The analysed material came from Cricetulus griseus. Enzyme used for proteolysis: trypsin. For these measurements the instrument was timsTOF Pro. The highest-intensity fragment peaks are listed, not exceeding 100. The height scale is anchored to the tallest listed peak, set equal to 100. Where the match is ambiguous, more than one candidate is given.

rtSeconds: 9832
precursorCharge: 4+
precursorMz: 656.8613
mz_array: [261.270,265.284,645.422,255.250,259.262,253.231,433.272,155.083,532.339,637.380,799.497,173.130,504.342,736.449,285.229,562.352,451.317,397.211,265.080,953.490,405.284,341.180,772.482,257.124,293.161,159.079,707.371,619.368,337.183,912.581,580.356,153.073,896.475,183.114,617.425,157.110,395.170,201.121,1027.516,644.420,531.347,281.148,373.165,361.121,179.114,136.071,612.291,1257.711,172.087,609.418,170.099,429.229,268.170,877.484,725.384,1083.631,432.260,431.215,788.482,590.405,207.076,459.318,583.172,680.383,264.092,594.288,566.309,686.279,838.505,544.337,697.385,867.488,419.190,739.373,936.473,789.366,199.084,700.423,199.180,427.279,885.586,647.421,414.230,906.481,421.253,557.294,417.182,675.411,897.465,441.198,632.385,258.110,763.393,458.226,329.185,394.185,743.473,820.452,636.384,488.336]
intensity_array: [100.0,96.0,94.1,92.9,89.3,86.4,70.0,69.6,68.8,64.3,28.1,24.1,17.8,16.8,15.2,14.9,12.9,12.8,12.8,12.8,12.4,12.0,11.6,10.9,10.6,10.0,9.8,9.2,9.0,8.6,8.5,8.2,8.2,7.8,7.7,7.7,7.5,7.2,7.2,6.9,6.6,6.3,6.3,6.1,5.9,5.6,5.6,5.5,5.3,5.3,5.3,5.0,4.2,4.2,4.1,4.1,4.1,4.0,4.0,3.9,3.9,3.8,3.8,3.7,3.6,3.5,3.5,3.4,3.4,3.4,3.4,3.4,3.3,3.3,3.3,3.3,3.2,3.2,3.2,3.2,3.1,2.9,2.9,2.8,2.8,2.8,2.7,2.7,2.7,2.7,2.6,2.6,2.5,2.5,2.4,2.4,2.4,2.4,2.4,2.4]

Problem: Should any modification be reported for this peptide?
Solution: Yes. To be listed: a TMTpro tag on the N-terminus, carbamidomethylation on C14 and a TMTpro tag on K18.

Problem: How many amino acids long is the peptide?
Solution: It contains 18 residues.

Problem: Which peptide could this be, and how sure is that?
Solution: (+304.21)-QVIPGLEQSLLDMC(+57.02)VGEK(+304.21)
Estimated confidence: almost certain, 99%

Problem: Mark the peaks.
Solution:
ion	m/z
SLLD internal	429.229
b1	433.272
y1	451.317
a2	504.342
b2	532.339
y2-H2O	562.352
y2	580.356
PGLEQS internal	612.291
a3	617.425
y3-H2O	619.368
y3	637.380
b3	645.422
y4	736.449
b5	799.497
y5	896.475
b6	912.581
y6	1027.516

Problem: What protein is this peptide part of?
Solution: peptidylprolyl isomerase (Fkbp11, A0A9J7FAH4), residues 91 to 108.

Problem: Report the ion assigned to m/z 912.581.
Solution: m/z 912.581 is assigned as b6, that is, the first 6 residues (QVIPGL), charge 1+.